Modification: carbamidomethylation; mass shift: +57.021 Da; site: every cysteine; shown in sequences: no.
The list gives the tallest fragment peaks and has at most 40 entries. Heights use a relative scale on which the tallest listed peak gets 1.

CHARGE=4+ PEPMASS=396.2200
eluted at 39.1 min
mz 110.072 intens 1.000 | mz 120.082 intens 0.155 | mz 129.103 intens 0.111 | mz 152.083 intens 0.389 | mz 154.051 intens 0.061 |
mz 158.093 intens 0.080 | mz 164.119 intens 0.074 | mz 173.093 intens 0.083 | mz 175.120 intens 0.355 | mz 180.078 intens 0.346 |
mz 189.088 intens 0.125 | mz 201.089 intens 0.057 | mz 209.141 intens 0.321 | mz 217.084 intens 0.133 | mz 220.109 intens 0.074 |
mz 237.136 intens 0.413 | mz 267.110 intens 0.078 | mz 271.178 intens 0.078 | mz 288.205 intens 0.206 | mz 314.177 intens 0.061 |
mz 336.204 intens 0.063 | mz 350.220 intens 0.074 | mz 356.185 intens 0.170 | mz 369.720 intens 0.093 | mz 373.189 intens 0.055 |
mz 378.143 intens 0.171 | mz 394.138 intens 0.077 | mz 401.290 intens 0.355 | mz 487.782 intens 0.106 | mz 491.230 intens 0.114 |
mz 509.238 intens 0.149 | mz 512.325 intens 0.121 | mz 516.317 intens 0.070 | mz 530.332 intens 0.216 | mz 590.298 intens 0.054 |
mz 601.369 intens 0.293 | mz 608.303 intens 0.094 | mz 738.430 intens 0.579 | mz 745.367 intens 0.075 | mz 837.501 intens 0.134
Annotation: imm(H) 110.072, a1 152.083, y1-NH3 158.093, int(AE-CO) 173.093, y1 175.120, b1 180.078, int(SE-CO) 189.088, int(AE) 201.089, int(VH-CO) 209.141, int(SE) 217.084, int(VH) 237.136, b2 267.110, y2-NH3 271.178, y2 288.205, int(VHV) 336.204, int(LVH) 350.220, y6(2+) 369.720, b6(2+) 373.189, b3-H2O 378.143, y3 401.290, y8(2+) 487.782, b4-H2O 491.230, b4 509.238, y4-H2O 512.325, y4 530.332, b5-H2O 590.298, y5 601.369, b5 608.303, y6 738.430, b6 745.367, y7 837.501
First choice: (+42.01)-HSELVHVHAELLR
P(correct): 0.99
Could also be: nothing close
Formula: C70H112N22O20
Calculated mass: 1580.8423 Da
Share of listed intensity explained: 88%
Bonds covered: 11 of 12
Protein: Huntingtin-interacting protein 1-related protein (HIP1R, O75146)
Organism: Homo sapiens
Observed mass: 1580.851 Da
Residues whose order the peaks leave open: E3-L4

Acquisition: Sample species: Homo sapiens. The digestion used trypsin. The fragments were produced by HCD.